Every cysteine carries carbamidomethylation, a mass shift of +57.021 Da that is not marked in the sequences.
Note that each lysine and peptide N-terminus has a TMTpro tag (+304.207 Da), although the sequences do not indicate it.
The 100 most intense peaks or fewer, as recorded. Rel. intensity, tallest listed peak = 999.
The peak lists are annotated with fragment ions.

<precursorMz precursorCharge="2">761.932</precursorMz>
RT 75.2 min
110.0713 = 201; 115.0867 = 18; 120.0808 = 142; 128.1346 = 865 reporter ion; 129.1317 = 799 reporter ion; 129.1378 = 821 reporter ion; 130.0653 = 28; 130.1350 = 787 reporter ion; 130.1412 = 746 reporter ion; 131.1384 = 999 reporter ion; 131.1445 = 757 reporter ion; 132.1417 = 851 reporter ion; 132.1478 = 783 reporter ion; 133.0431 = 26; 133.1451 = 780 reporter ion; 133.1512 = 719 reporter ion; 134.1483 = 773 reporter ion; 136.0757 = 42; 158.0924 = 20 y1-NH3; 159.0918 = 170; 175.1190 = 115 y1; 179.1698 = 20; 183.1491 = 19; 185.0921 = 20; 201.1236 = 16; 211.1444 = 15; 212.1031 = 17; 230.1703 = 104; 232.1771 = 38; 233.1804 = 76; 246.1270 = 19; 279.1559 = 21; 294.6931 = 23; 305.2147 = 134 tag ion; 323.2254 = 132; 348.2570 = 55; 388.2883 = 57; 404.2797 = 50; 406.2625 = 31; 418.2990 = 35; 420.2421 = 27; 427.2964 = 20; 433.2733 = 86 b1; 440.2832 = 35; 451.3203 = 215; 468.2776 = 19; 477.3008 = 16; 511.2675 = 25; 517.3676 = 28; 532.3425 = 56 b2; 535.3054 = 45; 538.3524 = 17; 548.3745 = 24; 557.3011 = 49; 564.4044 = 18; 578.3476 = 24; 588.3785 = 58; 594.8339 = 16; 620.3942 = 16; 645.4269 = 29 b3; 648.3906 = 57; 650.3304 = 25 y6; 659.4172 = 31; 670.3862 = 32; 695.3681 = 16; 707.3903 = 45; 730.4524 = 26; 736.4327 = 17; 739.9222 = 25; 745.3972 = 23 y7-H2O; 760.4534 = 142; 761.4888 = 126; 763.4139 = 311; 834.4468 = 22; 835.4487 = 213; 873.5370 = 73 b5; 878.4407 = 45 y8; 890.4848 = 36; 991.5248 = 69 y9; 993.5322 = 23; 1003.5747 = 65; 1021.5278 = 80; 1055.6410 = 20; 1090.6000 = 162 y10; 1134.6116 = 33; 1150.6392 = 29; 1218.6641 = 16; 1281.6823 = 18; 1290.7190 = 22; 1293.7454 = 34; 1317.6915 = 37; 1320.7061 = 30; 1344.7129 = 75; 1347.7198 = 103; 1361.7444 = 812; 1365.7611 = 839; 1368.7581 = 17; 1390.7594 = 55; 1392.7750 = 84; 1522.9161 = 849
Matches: {"QVLDLMTTAAR": "very likely, 90%"}
Mods: only the fixed ones; Calculated mass: 1521.8510 Da; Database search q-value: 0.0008; Neutral mass: 1521.849 Da

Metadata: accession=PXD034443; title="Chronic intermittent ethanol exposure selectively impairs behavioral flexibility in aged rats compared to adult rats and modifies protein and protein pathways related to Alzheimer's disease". The sample comes from Rattus norvegicus. The sample: material: hippocampus; time: aged (70 weeks old at start); tmt mix: ethanol gavage and water gavage rats; fraction: 12. The digestion used trypsin. Spectra were acquired on Q Exactive HF.